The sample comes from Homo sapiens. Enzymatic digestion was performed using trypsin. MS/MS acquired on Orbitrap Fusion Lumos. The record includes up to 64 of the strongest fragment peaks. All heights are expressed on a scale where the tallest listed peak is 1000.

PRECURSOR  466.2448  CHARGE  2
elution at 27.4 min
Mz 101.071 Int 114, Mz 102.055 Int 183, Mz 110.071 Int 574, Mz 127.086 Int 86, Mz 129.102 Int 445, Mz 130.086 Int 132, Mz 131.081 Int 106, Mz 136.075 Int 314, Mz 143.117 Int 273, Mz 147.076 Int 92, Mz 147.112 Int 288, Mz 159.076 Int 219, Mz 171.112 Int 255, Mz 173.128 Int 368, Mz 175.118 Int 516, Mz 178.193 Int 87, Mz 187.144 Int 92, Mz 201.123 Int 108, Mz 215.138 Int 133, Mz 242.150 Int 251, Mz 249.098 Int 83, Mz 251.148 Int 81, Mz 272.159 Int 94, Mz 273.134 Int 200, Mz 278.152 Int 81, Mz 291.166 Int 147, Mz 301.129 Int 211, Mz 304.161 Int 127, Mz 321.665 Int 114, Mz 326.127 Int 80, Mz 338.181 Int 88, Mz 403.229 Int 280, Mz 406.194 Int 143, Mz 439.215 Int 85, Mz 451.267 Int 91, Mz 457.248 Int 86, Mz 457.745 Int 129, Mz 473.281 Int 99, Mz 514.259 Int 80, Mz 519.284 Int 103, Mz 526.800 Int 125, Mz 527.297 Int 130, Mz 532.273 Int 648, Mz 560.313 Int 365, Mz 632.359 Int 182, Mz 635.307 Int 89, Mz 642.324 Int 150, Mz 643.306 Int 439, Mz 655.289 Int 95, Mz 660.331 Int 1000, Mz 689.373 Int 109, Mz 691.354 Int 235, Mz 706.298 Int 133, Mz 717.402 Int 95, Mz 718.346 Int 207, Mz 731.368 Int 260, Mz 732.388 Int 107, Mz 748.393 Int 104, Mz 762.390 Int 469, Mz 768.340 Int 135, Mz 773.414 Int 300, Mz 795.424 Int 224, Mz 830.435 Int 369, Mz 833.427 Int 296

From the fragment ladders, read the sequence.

Converting the precursor at m/z 466.2448 (2+) to neutral mass gives 930.475 Da.

y ions in order from the C-terminus, measured from water plus a proton (19.018):
y1 175.118: +156.100 = R
y2 304.161: +129.043 = E
y3 403.229: +99.068 = V
y4 532.273: +129.044 = E
y5 660.331: +128.058 = Q
y6 773.414: +113.083 = L/I
y7 830.435: +57.021 = G
Delta (MH+ - last y): 101.05 = T

b series from the N-terminal end, starting value H+ (1.007):
b2 159.076: +158.069 = possibly A + S, or G + T
b3 272.159: +113.083 = L/I

Result: TGLQEVER, 930.477 Da (calculated). The masses do not tell L from I, so that choice is not read from the ladders.

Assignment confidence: 99%
Annotation: 175.118 y1 +R, 304.161 y2 +E, 403.229 y3 +V, 532.273 y4 +E, 660.331 y5 +Q, 773.414 y6 +L, 830.435 y7 +G, 159.076 b2 +TG, 272.159 b3 +L, 514.259 y4-18, 642.324 y5-18, 643.306 y5-17, 321.665 y5-18^2, 131.081 a2, 101.071 imm(Q), 102.055 imm(E)